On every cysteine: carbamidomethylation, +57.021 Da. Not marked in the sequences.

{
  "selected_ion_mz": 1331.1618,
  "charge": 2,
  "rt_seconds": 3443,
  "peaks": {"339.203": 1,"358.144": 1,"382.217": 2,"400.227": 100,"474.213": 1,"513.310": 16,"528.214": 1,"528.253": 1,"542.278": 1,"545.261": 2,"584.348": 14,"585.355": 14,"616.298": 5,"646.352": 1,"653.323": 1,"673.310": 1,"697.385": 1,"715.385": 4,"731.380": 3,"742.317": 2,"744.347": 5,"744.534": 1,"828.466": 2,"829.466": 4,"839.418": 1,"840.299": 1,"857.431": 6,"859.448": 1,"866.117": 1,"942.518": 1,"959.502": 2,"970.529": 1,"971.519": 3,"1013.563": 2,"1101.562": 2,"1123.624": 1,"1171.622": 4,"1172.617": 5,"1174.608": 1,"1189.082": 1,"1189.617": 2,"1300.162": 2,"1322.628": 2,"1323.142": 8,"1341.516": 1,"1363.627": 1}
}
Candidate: SVTDAAAQILMNM(+15.99)QGTANLMAIPQR (confidence 0.75); alternatively SVTDAAAQILM(+15.99)NMQGTANLMAIPQR (confidence 0.20)
Localization is not certain.
Protein's organism: Mycobacterium phage | Measured neutral mass: 2660.309 Da
Ions assigned for the first candidate:
400.23 → y3
513.31 → y4
584.35 → y5
857.43 → b9
616.30 → b7
1172.62 → y11 isotope
744.35 → b8
715.39 → y6
1171.62 → y11
1013.56 → y9
545.26 → b6
828.47 → y7
1101.56 → b11
1322.63 → p-NH3^2+
959.50 → y17^2+
382.22 → y3-H2O
339.20 → int(IPQ)
942.52 → y8
474.21 → b5
839.42 → b9-H2O
970.53 → b10

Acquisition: Taxon: Mycobacterium phage Bxb1. Sample details: material: purified phage particles; extract: SDS lysate, S-trap tryptic digest. Cleaved with trypsin. The peptides were measured on timsTOF Pro 2.